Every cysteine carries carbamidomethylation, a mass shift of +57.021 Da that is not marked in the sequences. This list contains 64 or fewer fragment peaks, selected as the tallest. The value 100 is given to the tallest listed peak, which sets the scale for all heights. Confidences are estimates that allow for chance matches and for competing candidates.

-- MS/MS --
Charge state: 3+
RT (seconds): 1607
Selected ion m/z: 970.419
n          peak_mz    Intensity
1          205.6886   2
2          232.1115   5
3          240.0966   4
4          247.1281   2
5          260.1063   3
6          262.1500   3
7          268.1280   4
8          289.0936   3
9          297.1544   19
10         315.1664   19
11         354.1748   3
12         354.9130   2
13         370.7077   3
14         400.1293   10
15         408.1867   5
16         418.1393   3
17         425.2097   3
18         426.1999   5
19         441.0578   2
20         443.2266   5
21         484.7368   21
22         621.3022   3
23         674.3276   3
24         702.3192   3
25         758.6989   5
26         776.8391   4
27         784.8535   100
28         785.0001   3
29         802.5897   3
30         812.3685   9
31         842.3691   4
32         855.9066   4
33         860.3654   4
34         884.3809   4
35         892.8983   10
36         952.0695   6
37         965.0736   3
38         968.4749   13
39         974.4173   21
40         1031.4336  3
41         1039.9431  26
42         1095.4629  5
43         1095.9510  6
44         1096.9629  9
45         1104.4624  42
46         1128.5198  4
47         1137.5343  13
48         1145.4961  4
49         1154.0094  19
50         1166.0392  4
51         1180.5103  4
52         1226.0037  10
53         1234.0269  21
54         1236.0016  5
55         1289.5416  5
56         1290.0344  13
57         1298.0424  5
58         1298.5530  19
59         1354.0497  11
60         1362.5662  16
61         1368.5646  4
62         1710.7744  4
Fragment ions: [(262.1500, "y2"), (425.2097, "y3"), (812.3685, "y6"), (968.4749, "y7"), (484.7368, "y7^2"), (784.8535, "y12^2"), (842.3691, "y13^2"), (892.8983, "y14^2"), (974.4173, "y15^2"), (1039.9431, "y16^2"), (1104.4624, "y17^2"), (1154.0094, "y18^2"), (1234.0269, "y19^2"), (1298.0424, "y20^2"), (1362.5662, "y21^2"), (315.1664, "b3"), (443.2266, "b4"), (702.3192, "b6"), (408.1867, "y3-NH3"), (1180.5103, "y9-NH3"), (884.3809, "y14-NH3^2"), (1031.4336, "y16-NH3^2"), (1095.4629, "y17-H2O^2"), (1095.9510, "y17-NH3^2"), (1145.4961, "y18-NH3^2"), (1289.5416, "y20-NH3^2"), (1354.0497, "y21-NH3^2"), (297.1544, "b3-H2O"), (426.1999, "b4-NH3"), (674.3276, "a6"), (232.1115, "CV-CO internal"), (260.1063, "CV internal"), (289.0936, "QC internal"), (400.1293, "EQC-H2O internal"), (418.1393, "EQC internal"), (1290.0344, "y20-NH3^2 13C")]
Leading candidate: GKEQCVEMYTDGQWNDRNCLYSR
How sure: 0.99
Lower-ranked matches: none
Elemental formula: C120H181N37O42S3
Theoretical neutral mass: 2908.2327 Da
Measured neutral mass: 2908.235 Da
Stretches of unproven order: G1-K2, G12-D16, N18-L20, S22-R23

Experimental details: Sample from Homo sapiens. Conditions of this sample: material: lung tissue; clinical group: adjacent non-tumor lung; method: label-free LC-MS/MS, Q Exactive, basic reversed-phase fractionation; fraction: bRPLC fraction 01. Cleavage enzyme: trypsin. The fragmentation method was HCD.